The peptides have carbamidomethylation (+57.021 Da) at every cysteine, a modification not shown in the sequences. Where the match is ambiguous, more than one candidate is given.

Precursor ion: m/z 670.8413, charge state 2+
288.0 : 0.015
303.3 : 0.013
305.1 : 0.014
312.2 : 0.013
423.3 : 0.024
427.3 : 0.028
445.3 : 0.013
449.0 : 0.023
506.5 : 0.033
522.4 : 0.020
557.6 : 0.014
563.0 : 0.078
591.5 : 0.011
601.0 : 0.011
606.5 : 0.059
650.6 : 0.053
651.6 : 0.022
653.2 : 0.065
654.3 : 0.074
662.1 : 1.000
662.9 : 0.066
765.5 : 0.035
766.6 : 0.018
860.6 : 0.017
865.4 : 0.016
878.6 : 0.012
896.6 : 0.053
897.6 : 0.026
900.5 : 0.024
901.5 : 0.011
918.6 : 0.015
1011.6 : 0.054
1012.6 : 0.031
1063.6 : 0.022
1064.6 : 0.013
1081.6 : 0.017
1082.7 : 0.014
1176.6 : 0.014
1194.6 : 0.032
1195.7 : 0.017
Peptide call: ESIDMDKVYLK
ID confidence: very strong, 99%
Modifications: none
Molecular formula: C59H97N13O20S
Mass error: -1.0 ppm
Backbone bonds with an ion: 10 of 10
Protein's organism: Staphylococcus aureus
Order not fixed by the main ion series: none
Assignments: 423.3 is y3 | 427.3 is b4-H2O | 449.0 is y7 2+ | 506.5 is y8 2+ | 522.4 is y4 | 563.0 is y9 2+ | 606.5 is y10 2+ | 650.6 is y5 | 651.6 is y5 isotope | 662.1 is precursor-H2O 2+ | 765.5 is y6 | 766.6 is y6 isotope | 896.6 is y7 | 897.6 is y7 isotope | 900.5 is b8-H2O | 1011.6 is y8 | 1012.6 is y8 isotope | 1063.6 is b9-H2O | 1081.6 is b9 | 1082.7 is b9 isotope | 1176.6 is b10-H2O | 1194.6 is b10 | 1195.7 is b10 isotope

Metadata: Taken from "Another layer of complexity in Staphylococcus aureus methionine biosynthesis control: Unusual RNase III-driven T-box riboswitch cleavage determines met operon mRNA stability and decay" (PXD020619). The biological material was derived from Staphylococcus aureus subsp. aureus str. Newman. Sample conditions: strain: Newman; material: cells; medium: chemically defined medium without methionine; treatment: methionine addition after methionine deprivation; dose: 10 mM methionine. The protein sample was treated with trypsin for digestion. Fragment tolerance: 0.5 m/z.